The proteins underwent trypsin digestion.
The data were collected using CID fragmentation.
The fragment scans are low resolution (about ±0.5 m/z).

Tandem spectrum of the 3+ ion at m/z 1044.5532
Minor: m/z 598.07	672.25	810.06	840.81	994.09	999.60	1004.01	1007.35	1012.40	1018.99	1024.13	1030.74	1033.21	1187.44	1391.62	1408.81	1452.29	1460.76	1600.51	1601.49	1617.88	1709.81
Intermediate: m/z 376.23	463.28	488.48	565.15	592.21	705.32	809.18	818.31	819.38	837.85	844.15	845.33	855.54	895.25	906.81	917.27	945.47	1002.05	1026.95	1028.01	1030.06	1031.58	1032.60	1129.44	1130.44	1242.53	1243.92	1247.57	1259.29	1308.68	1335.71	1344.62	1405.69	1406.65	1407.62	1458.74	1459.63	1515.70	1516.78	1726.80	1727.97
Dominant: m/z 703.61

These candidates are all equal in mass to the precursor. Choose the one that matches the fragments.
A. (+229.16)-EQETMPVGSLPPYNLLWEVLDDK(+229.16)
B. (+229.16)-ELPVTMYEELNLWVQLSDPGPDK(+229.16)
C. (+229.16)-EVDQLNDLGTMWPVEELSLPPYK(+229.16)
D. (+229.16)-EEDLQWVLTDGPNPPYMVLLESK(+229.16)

Best fit: D

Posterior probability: 99%
Ions assigned:
mz,ion
376.23,y1
463.28,y2
592.21,y3
672.25,b9++
703.61,y10++
705.32,y4
809.18,y12++
818.31,y5
819.38,y5 isotope
837.85,y13++
844.15,b5
895.25,y14++
917.27,y6
945.47,y15++
1002.05,y16++
1012.40,b6-H2O
1031.58,y7-NH3
1032.60,y7-NH3 isotope
1129.44,b7
1242.53,b8
1308.68,y9
1405.69,y10
1458.74,b10
1515.70,b11
1516.78,b11 isotope
1726.80,b13